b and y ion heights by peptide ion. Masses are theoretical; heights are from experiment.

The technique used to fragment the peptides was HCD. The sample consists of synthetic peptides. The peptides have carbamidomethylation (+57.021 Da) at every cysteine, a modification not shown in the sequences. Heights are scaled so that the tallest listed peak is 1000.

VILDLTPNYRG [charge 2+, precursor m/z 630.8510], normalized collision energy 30
213.160	810 <b2+>;
232.140	20 <y2+>;
303.653	40 <y5++>;
326.244	70 <b3+>;
354.177	20 <y6++>;
395.204	30 <y3+>;
441.271	200 <b4+>;
509.247	30 <y4+>;
524.775	10 <y9++>;
554.355	20 <b5+>;
606.299	930 <y5+>;
655.403	20 <b6+>;
707.347	550 <y6+>;
820.431	470 <y7+>;
935.458	630 <y8+>;
1048.542	1000 <y9+>;
1161.626	30 <y10+>

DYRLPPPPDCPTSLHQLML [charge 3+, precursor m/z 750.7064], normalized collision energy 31
132.102	259 <y1+>;
263.142	190 <y2+>;
323.171	1000 <b5++>;
371.698	931 <b6++>;
420.224	466 <b7++>;
435.199	138 <b3+>;
468.751	52 <b8++>;
520.284	172 <y9++>;
526.264	86 <b9++>;
548.283	500 <b4+>;
600.299	69 <y10++>;
606.279	103 <b10++>;
641.344	103 <y5+>;
645.336	207 <b5+>;
742.388	276 <b6+>;
754.865	103 <y13++>;
803.392	52 <y14++>;
839.441	69 <b7+>;
841.460	69 <y7+>;
873.917	86 <b15++>;
936.494	69 <b8+>;
937.946	276 <b16++>;
986.511	69 <y17++>;
994.488	362 <b17++>;
1039.560	224 <y9+>;
1051.521	362 <b9+>;
1060.009	86 <b18++>;
1199.591	69 <y10+>;
1211.551	121 <b10+>;
1411.671	86 <y12+>

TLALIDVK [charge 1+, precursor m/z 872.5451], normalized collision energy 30
147.113	180 <y1+>;
215.139	230 <b2+>;
246.181	310 <y2+>;
286.176	1000 <b3+>;
361.208	400 <y3+>;
399.260	740 <b4+>;
474.292	360 <y4+>;
512.344	150 <b5+>;
587.376	200 <y5+>;
627.371	340 <b6+>;
658.413	180 <y6+>;
726.440	70 <b7+>

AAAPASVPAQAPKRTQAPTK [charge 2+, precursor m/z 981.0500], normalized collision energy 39
143.081	110 <b2+>;
147.113	30 <y1+>;
214.119	70 <b3+>;
248.160	50 <y2+>;
311.171	230 <b4+>;
345.213	140 <y3+>;
382.208	120 <b5+>;
416.250	40 <y4+>;
469.241	50 <b6+>;
568.309	10 <b7+>;
613.354	20 <y11++>;
645.357	20 <y6+>;
648.873	20 <y12++>;
697.399	200 <y13++>;
736.399	20 <b9+>;
746.933	10 <y14++>;
801.458	30 <y7+>;
874.494	40 <y17++>;
1026.605	210 <y9+>;
1032.547	50 <b12+>;
1097.643	130 <y10+>;
1225.701	50 <y11+>;
1296.738	60 <y12+>;
1393.791	1000 <y13+>;
1492.859	50 <y14+>;
1579.891	40 <y15+>;
1650.929	40 <y16+>;
1747.981	30 <y17+>